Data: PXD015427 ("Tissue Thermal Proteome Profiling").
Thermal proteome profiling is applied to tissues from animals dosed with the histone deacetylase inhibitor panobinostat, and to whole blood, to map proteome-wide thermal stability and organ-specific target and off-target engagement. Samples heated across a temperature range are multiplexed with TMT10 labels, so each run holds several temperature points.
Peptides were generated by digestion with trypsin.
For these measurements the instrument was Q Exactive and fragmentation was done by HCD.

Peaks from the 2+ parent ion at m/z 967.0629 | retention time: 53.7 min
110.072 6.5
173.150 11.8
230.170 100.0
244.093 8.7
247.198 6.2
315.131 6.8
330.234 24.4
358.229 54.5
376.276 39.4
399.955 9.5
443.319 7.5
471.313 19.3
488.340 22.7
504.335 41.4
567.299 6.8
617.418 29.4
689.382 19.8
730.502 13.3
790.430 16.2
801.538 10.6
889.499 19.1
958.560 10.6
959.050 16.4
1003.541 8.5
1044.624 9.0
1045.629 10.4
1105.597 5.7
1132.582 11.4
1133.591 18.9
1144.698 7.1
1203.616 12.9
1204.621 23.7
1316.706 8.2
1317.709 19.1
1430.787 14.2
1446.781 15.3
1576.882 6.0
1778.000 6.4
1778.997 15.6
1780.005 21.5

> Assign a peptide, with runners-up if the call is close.
- [TMT6plex]-QIW[Dioxidation]TVNEALIQK[TMT6plex], probability 90%

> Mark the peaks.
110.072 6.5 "?"
173.150 11.8 "?"
230.170 100.0 "intact tag"
244.093 8.7 "NE internal"
247.198 6.2 "?"
315.131 6.8 "NEA internal"
330.234 24.4 "a1"
358.229 54.5 "b1"
376.276 39.4 "y1"
399.955 9.5 "?"
443.319 7.5 "a2"
471.313 19.3 "b2"
488.340 22.7 "?"
504.335 41.4 "y2"
567.299 6.8 "?"
617.418 29.4 "y3"
689.382 19.8 "b3"
730.502 13.3 "y4"
790.430 16.2 "b4"
801.538 10.6 "y5"
889.499 19.1 "b5"
958.560 10.6 "?"
959.050 16.4 "?"
1003.541 8.5 "b6"
1044.624 9.0 "y7"
1045.629 10.4 "y7 iso1"
1105.597 5.7 "?"
1132.582 11.4 "b7"
1133.591 18.9 "?"
1144.698 7.1 "?"
1203.616 12.9 "b8"
1204.621 23.7 "?"
1316.706 8.2 "b9"
1317.709 19.1 "?"
1430.787 14.2 "?"
1446.781 15.3 "?"
1576.882 6.0 "?"
1778.000 6.4 "?"
1778.997 15.6 "?"
1780.005 21.5 "?"

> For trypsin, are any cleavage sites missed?
Missed sites: 0.